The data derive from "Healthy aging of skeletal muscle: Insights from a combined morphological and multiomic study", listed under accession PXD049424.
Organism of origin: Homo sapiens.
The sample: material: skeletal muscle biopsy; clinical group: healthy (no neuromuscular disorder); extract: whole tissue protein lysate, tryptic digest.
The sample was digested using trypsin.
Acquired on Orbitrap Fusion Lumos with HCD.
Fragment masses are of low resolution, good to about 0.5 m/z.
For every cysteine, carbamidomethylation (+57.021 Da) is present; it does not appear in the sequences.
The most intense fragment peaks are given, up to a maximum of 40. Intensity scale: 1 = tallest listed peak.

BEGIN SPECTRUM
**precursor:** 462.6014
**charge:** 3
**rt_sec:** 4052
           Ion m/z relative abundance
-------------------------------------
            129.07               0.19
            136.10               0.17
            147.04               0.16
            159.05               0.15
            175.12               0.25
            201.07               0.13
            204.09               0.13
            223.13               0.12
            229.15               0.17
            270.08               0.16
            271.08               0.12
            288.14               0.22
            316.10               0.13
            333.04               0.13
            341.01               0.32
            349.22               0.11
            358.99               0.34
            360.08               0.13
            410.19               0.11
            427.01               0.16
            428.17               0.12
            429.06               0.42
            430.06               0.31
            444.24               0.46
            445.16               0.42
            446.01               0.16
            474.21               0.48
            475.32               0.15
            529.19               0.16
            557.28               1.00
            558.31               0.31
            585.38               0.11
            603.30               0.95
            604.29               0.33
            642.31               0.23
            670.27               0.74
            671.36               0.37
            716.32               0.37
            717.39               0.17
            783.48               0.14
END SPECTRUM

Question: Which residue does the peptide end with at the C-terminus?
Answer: Arginine, symbol R.

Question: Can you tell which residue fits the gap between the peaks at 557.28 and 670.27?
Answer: The distance between the peaks is 112.99, which fits the residue mass of leucine or isoleucine (L/I), 113.08.

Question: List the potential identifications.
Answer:
* RLASELLEWIR: high

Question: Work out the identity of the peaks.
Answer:
a1 129.07
imm W 159.05
y1 175.12
b2 or y2-H2O 270.08
y2 288.14
y5++ 358.99
b4-H2O 410.19
y3 474.21
y3 13C 475.32
b5 557.28
b5 13C 558.31
y4 603.30
y4 13C 604.29
b6 670.27
b6 13C 671.36
y5 716.32
y5 13C 717.39
b7 783.48

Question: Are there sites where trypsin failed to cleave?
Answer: 1, located after R1.